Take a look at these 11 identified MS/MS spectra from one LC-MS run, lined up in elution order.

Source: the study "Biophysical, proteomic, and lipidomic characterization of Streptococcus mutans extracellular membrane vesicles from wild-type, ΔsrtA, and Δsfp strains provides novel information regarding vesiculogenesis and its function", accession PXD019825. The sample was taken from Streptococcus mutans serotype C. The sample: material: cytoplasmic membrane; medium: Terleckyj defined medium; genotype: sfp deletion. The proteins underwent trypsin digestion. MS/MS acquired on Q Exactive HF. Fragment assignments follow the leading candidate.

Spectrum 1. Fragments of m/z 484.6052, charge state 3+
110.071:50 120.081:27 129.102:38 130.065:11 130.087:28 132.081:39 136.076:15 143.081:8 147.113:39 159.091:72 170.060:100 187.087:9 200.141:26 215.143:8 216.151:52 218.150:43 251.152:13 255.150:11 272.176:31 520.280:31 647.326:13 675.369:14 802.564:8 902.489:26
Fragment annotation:
ion	m/z
imm. H	110.071
y1-H2O	129.102
y1-NH3	130.087
y1	147.113
imm. W	159.091
y2-H2O	200.141
y2	218.150
internal LH	251.152
a2	272.176
y9^2	520.280
b5-NH3	647.326
y6	675.369
y8	902.489
Best match: WILHNLNETIAK
Confidence in the match: 0.90
Theoretical neutral mass: 1450.7932 Da | Protein: Valine--tRNA ligase (valS, Q8DSL1) | Location: 612-623

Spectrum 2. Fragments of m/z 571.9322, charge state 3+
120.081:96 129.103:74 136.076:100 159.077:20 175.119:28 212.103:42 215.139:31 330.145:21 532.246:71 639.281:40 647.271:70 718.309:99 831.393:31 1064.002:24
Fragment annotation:
ion	m/z
imm. F	120.081
imm. Y	136.076
y1	175.119
y4	532.246
b5	639.281
y5	647.271
y6	718.309
y7	831.393
Best match: QAEFYPFLADNQDR
Confidence in the match: 0.90
Theoretical neutral mass: 1712.7794 Da | Protein: CRISPR-associated endonuclease Cas9 (cas9, Q8DTE3) | Location: 426-439

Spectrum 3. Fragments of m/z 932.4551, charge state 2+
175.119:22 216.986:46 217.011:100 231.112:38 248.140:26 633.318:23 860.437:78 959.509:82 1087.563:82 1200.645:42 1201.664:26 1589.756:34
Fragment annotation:
ion	m/z
y1	175.119
a2	248.140
y5	633.318
y7	860.437
y8	959.509
y9	1087.563
y10	1200.645
Best match: QFSDGEIQVNIEESIR
Confidence in the match: 0.90
Theoretical neutral mass: 1862.9010 Da | Protein: Ribose-phosphate pyrophosphokinase 1 (prs1, Q8DWM2) | Location: 36-51

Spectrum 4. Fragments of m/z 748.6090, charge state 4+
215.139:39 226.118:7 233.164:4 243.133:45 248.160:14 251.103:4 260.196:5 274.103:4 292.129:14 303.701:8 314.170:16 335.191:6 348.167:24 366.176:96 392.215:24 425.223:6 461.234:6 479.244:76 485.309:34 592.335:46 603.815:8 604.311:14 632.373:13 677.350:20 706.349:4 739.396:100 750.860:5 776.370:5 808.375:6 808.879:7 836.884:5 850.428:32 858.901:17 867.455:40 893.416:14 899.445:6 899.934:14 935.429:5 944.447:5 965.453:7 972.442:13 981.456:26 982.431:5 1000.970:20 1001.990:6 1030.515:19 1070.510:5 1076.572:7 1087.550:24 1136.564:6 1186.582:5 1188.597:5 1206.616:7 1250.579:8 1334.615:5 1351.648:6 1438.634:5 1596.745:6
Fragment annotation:
ion	m/z
y2	248.160
internal YQ	292.129
y3	335.191
b3-H2O	348.167
b3	366.176
y4	392.215
y8-H2O^2	425.223
y5-H2O	461.234
y5	479.244
y6	592.335
b10^2	603.815
b11^2	677.350
y7	739.396
b12^2	750.860
b13^2	808.375
b13^2 isotope	808.879
y8-NH3	850.428
b14^2	858.901
y8	867.455
b17-H2O^2	972.442
b17^2	981.456
y9	1030.515
y10-NH3	1070.510
y10	1087.550
y11	1188.597
b10	1206.616
Best match: DIHPEYRPVVFM[+15.9949]DTSTGYQFLSGSTK
Confidence in the match: 0.99
Theoretical neutral mass: 2990.4120 Da | Protein: Large ribosomal subunit protein bL31B (rpmE2, Q8DTN5) | Location: 4-29

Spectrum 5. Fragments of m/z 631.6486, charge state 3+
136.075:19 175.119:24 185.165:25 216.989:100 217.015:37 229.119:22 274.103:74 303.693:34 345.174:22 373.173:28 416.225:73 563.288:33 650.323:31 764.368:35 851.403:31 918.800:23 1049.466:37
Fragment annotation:
ion	m/z
y1	175.119
internal VE	229.119
b3	274.103
a4	345.174
b4	373.173
y4	416.225
y5	563.288
y6	650.323
y7	764.368
y8	851.403
y10-NH3	1049.466
Best match: TGDVVEIITNSNSFGPSR
Confidence in the match: 0.90
Theoretical neutral mass: 1891.9276 Da | Protein: GTP diphosphokinase (IGS65_007020, A0AAX1K114) | Location: 446-463

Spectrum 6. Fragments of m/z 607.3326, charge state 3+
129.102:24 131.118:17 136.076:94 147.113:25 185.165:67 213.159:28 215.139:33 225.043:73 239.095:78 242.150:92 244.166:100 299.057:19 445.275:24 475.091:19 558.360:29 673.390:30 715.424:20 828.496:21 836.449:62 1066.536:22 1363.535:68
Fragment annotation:
ion	m/z
y1-H2O	129.102
imm. Y	136.076
y1	147.113
b2	242.150
y4	445.275
y5	558.360
y6	673.390
y7	836.449
y9	1066.536
Best match: LQIQGTLTEYDLANIK
Confidence in the match: 0.90
Theoretical neutral mass: 1818.9727 Da | Protein: Efflux RND transporter periplasmic adaptor subunit (IGS65_003825, A0AAX1K4G5) | Location: 257-272

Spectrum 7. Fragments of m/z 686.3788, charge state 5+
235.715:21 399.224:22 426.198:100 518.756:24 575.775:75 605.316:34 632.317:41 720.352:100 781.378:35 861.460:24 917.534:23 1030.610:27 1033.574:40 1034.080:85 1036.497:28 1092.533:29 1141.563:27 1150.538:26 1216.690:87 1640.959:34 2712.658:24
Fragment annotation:
ion	m/z
internal PVND	426.198
b10^2	518.756
b11^2	575.775
b12^2	632.317
b7	781.378
y9	917.534
y10	1030.610
y19^2	1033.574
y19^2 isotope	1034.080
b10	1036.497
b11	1150.538
y11	1216.690
y15	1640.959
Best match: SKDHAIEPSANLVPVNDPTLLWINSGVATLKK
Confidence in the match: 0.90
Theoretical neutral mass: 3426.8511 Da | Protein: Alanine--tRNA ligase (alaS, Q8CWY0) | Location: 19-50

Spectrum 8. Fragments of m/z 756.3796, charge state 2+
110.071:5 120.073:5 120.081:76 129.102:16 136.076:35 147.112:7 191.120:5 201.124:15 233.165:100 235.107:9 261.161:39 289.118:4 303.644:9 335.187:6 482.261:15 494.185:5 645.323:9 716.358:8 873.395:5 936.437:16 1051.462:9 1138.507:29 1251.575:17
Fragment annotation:
ion	m/z
imm. F	120.081
y1-H2O	129.102
imm. Y	136.076
y1	147.112
internal LS	201.124
a2	233.165
internal YA	235.107
b2	261.161
y3	335.187
y4	482.261
y5	645.323
y6	716.358
y8	936.437
y9	1051.462
y10	1138.507
y11	1251.575
Best match: FILSDGYAYFTSK
Confidence in the match: 0.90
Theoretical neutral mass: 1510.7344 Da | Protein: MFS transporter (IGS65_006205, A0AAX1K0G0) | Location: 296-308

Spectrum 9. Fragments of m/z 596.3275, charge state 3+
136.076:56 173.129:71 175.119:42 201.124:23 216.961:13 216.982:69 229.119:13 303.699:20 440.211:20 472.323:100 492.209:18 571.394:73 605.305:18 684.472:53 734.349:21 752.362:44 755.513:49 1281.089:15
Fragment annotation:
ion	m/z
imm. Y	136.076
a2	173.129
y1	175.119
b2	201.124
internal ID	229.119
internal IDNP	440.211
y4	472.323
y5	571.394
y6	684.472
y7	755.513
Best match: SIDNPLNDYALVALLR
Confidence in the match: 0.90
Theoretical neutral mass: 1785.9625 Da | Protein: ATP-dependent helicase/nuclease subunit A (addA, Q8DT76) | Location: 626-641

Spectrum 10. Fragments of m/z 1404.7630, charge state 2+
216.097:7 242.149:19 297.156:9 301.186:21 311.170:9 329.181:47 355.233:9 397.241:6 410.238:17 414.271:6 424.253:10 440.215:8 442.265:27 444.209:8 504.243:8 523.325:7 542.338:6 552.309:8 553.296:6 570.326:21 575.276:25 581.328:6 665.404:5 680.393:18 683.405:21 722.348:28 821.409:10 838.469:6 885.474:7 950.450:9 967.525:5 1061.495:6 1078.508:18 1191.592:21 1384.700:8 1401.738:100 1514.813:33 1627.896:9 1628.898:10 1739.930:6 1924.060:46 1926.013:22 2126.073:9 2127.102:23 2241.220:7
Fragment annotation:
ion	m/z
b3	216.097
internal IQ	242.149
internal PAQ	297.156
a4	301.186
b4-H2O	311.170
b4	329.181
internal LIQ	355.233
internal PAQL	410.238
a5	414.271
b5-H2O	424.253
b5	442.265
internal QISD	444.209
y4	504.243
internal PAQLL	523.325
b6-H2O	552.309
b6-NH3	553.296
b6	570.326
y5	575.276
internal PIIQE	581.328
b7-H2O	665.404
internal PIIQEV	680.393
b7	683.405
y6	722.348
y7	821.409
b9	885.474
y8	950.450
y9-NH3	1061.495
y9	1078.508
y10	1191.592
y12-NH3	1384.700
y12	1401.738
y13	1514.813
y14	1627.896
y14 isotope	1628.898
y17	1924.060
y19	2126.073
Best match: SAGLIQISDPAQLLPIIQEVFANNEK
Confidence in the match: 0.99
Theoretical neutral mass: 2807.5069 Da | Protein: Aspartyl/glutamyl-tRNA(Asn/Gln) amidotransferase subunit B (gatB, Q8DSG6) | Location: 408-433

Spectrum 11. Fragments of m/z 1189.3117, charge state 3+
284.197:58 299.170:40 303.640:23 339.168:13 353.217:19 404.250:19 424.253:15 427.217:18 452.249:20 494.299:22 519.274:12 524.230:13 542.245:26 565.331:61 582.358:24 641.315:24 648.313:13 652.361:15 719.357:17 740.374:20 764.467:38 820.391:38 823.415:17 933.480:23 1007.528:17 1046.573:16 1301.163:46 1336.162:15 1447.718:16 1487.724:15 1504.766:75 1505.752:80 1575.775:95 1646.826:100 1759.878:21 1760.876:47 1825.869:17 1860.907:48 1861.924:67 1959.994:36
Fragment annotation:
ion	m/z
b3	284.197
internal LNA	299.170
y3	404.250
internal PITD	427.217
b5-NH3	494.299
y4	519.274
internal PITDD	542.245
b6-NH3	565.331
b6	582.358
y5	648.313
y6	719.357
b8-H2O	764.467
y7	820.391
y8	933.480
y9	1046.573
y26^2	1336.162
y13	1447.718
y14-NH3	1487.724
y14	1504.766
y15	1575.775
y16	1646.826
y17	1759.878
y18	1860.907
y18 isotope	1861.924
y19	1959.994
Best match: GLLLNALSIAPITDDVVTLAAGSANEILTAEDKEK
Confidence in the match: 0.90
Theoretical neutral mass: 3564.9138 Da | Protein: Hydroxymethylglutaryl-CoA synthase (IGS65_003480, A0AAX1K430) | Location: 36-70